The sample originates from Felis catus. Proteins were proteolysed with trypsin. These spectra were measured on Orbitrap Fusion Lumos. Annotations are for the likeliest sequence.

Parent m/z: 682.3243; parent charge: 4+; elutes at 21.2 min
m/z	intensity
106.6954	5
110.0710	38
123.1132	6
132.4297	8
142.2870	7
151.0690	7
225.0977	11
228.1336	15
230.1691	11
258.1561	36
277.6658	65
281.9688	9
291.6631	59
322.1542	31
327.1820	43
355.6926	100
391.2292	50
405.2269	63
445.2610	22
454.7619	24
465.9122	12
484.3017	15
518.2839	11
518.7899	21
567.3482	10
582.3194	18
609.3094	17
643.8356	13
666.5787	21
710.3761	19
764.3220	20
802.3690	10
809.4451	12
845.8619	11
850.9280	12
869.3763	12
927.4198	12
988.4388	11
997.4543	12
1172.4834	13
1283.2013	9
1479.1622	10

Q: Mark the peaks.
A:
110.07 → immonium H
225.10 → internal SH
228.13 → internal VQ
230.17 → intact tag
258.16 → y(2)-64
291.66 → b(3)^2
322.15 → y(2)
327.18 → b(4)^2
355.69 → b(5)^2
405.23 → b(6)^2
445.26 → b(2)
454.76 → b(7)^2
518.79 → b(8)^2
582.32 → b(3)
609.31 → y(5)-64
643.84 → b(10)^2
710.38 → b(5)
764.32 → y(12)^2
809.45 → b(6)
845.86 → y(13)^2
997.45 → y(8)-64
1172.48 → y(9)-17

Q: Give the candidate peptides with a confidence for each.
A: (+229.16)-QSHAGVVQYSHNQMQEHVDM(+15.99)R
How sure: secure, 98%

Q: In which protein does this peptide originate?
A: VWFA domain-containing protein (COL6A1, A0ABI8AFY4), residues 657 to 677.

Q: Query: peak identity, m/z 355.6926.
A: The ion at m/z 355.6926 is b(5)^2, corresponding to the first 5 residues (QSHAG), charge 2+.